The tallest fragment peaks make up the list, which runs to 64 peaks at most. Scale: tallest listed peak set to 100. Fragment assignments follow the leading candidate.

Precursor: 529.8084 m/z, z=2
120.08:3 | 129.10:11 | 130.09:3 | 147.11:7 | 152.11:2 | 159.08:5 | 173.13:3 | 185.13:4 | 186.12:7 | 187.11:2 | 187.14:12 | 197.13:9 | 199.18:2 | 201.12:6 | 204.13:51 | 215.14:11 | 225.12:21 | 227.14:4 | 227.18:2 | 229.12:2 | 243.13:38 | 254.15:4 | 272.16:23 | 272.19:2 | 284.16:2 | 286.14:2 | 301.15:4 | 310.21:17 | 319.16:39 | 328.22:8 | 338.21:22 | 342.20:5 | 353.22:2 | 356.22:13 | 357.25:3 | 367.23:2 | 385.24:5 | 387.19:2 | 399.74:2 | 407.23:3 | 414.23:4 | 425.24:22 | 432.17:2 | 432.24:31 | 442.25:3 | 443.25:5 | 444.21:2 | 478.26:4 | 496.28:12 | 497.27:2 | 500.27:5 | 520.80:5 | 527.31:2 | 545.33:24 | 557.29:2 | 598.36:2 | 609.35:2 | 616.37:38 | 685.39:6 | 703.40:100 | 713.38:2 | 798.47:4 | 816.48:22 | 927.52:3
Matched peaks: y1 at 147.11; y2 at 204.13; y3 at 319.16; y4 at 432.24; y5 at 545.33; y6 at 616.37; y7 at 703.40; y8 at 816.48; b2 at 243.13; b3 at 356.22; b4 at 443.25; y1-H2O at 129.10; y1-NH3 at 130.09; y2-H2O at 186.12; y2-NH3 at 187.11; y3-H2O at 301.15; y4-H2O at 414.23; y5-H2O at 527.31; y6-H2O at 598.36; y7-H2O at 685.39; y8-H2O at 798.47; y8-H2O²⁺ at 399.74; b2-H2O at 225.12; b3-H2O at 338.21; b4-H2O at 425.24; b5-H2O at 496.28; b6-H2O at 609.35; a2 at 215.14; a3 at 328.22; prec-H2O²⁺ at 520.80; int SA at 159.08; int LS-CO at 173.13; int AL at 185.13; int LL-CO at 199.18; int LS at 201.12; int LL at 227.18; int LD at 229.12; int LSA-H2O at 254.15; int LSA at 272.16; int LDG at 286.14; int LLD at 342.20; int LSAL at 385.24
Leading candidate: (fo)-LTLSALLDGK (tentative); else (fo)-LTLSALIDGK (tentative); else LT(fo)LSALLDGK (doubtful)

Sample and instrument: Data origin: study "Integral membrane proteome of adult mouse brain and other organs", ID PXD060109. The sample is from Mus musculus. Experimental condition: genotype: wild type; material: forebrain; extract: integral membrane fraction (carbonate-extracted); time: adult. The sample was digested using trypsin.